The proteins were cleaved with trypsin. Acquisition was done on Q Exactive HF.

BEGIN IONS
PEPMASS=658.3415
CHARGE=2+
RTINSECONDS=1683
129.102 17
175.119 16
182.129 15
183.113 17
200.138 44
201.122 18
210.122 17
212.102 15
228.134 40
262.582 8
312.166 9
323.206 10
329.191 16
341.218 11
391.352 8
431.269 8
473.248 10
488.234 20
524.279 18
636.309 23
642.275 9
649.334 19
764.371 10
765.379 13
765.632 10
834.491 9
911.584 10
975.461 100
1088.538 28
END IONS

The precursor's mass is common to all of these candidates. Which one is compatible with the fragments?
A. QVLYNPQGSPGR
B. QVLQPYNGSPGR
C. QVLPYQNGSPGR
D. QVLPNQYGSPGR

QVLPNQYGSPGR, candidate D.

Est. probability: 0.99
Explained peaks:
y1: 175.12
y3: 329.19
y5: 473.25
y6: 636.31
y7: 764.37
y9: 975.46
y9²⁺: 488.23
y10: 1088.54
b2: 228.13
b3: 341.22
y3-NH3: 312.17
b2-H2O: 210.12
b3-H2O: 323.21
a2: 200.14
p-H2O²⁺: 649.33
int PN: 212.10